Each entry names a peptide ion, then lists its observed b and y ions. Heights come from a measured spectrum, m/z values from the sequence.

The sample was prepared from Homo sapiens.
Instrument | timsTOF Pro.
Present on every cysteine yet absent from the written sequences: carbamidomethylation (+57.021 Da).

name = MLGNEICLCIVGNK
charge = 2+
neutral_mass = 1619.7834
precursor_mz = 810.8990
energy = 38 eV
Peak m/z	Abund %	ion
318.177	72.6	y(3)
416.196	100.0	b(4)
530.330	50.0	y(5)
545.239	58.8	b(5)
690.360	99.0	y(6)
803.444	25.5	y(7)
818.354	43.1	b(7)
963.475	61.8	y(8)
1076.559	57.9	y(9)
1091.468	55.9	b(9)
1319.645	79.4	y(11)
1376.666	85.3	y(12)
//

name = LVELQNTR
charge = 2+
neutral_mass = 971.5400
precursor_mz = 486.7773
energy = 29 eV
Peak m/z	Abund %	ion
213.160	37.6	b(2)
276.167	44.3	y(2)
390.210	24.7	y(3)
518.268	67.9	y(4)
631.352	65.5	y(5)
760.395	100.0	y(6)
859.463	33.4	y(7)
//

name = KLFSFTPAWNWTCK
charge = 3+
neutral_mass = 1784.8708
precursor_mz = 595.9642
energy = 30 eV
Peak m/z	Abund %	ion
307.143	41.4	y(2)
408.191	39.5	y(3)
483.219	44.1	y(7)^2
531.745	34.0	y(8)^2
539.790	37.1	b(9)^2
594.270	44.1	y(4)
623.355	22.3	b(5)
708.313	100.0	y(5)
724.403	35.2	b(6)
740.375	46.9	b(12)^2
820.390	28.5	b(13)^2
821.456	27.3	b(7)
892.493	22.7	b(8)
894.393	45.7	y(6)
965.430	34.8	y(7)
1062.483	27.7	y(8)
//